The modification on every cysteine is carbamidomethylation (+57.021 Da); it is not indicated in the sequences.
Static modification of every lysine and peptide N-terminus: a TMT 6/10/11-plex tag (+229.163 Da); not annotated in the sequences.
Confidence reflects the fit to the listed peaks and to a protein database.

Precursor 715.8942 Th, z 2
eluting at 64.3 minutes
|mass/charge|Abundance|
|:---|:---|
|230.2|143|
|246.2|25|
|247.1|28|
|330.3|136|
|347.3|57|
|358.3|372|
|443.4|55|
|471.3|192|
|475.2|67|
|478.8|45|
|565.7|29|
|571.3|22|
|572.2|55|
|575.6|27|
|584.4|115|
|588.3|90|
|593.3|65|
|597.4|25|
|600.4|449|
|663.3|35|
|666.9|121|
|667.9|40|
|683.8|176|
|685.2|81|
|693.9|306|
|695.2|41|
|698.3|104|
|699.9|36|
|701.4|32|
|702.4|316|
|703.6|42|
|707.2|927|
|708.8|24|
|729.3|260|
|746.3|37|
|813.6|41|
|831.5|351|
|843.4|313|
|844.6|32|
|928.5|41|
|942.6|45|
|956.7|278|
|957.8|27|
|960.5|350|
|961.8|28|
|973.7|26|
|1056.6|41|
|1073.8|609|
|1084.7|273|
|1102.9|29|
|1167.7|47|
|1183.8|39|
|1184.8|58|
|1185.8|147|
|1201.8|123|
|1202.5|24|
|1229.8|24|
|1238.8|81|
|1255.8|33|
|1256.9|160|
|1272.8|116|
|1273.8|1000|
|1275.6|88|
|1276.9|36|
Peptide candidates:
1. QLEENLQTAR 99%
Mods: only the fixed ones | Error: +0.7 ppm | Backbone bonds with an ion: 9 of 9 | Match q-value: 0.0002 | Residues the ladder does not order: none
Fragment annotation:
* 246.2 = y2
* 330.3 = a1 or y3-NH3
* 347.3 = y3
* 358.3 = b1
* 443.4 = a2
* 471.3 = b2
* 475.2 = y4
* 571.3 = y5-NH3
* 588.3 = y5
* 600.4 = b3
* 701.4 = a4
* 702.4 = y6
* 703.6 = y6 iso1
* 707.2 = precursor-H2O++
* 729.3 = b4
* 813.6 = y7-H2O
* 831.5 = y7
* 843.4 = b5
* 844.6 = b5 iso1
* 942.6 = y8-H2O
* 956.7 = b6
* 957.8 = b6 iso1
* 960.5 = y8
* 1073.8 = y9
* 1084.7 = b7
* 1167.7 = b8-H2O
* 1185.8 = b8
* 1238.8 = b9-H2O
* 1256.9 = b9

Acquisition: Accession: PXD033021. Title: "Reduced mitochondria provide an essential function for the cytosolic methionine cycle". The analysed material came from Paratrimastix pyriformis. Recorded for this sample: material: cells; tmt channels: differential centrifugation subcellular fractions (LOPIT). The proteins were cleaved with trypsin. Peptides were fragmented with CID and the spectra were recorded on Orbitrap Fusion. Fragment m/z values are accurate only to about 0.5.